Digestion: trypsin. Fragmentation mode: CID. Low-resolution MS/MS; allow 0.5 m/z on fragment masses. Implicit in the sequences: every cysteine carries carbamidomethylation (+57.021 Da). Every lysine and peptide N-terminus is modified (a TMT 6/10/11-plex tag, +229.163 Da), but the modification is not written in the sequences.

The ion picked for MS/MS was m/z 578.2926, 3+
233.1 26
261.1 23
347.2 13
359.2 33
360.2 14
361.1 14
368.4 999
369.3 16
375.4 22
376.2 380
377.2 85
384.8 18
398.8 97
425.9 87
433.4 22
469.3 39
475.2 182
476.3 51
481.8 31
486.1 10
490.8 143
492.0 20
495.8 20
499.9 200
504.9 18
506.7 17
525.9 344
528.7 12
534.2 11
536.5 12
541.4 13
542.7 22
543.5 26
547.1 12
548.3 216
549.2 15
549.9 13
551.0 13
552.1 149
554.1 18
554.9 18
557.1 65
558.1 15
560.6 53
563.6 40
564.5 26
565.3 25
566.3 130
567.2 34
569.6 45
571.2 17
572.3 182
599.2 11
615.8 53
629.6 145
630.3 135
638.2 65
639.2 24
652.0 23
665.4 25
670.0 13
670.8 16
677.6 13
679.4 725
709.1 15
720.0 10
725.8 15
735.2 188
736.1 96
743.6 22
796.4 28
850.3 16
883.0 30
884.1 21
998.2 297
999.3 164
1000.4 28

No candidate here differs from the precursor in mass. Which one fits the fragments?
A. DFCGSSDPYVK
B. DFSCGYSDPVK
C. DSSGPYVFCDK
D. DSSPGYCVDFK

A, which is DFCGSSDPYVK. A count of matched b and y ions gives 15 for A, 6 for B, 1 for C and 3 for D.

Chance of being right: 99%
Assigned peaks: y(4)^2 at 368.4 | y(1) at 376.2 | y(1) M+1 at 377.2 | b(5)^2 at 398.8 | y(5)^2 at 425.9 | y(6)^2 at 469.3 | y(2) at 475.2 | y(2) M+1 at 476.3 | b(7)-H2O^2 at 490.8 | b(7)^2 at 499.9 | b(8)^2 at 548.3 | precursor-H2O^3 at 572.3 | b(9)^2 at 629.6 | y(3) at 638.2 | y(3) M+1 at 639.2 | b(3) at 652.0 | b(10)^2 at 679.4 | y(4) at 735.2 | y(4) M+1 at 736.1 | b(7) at 998.2 | b(7) M+1 at 999.3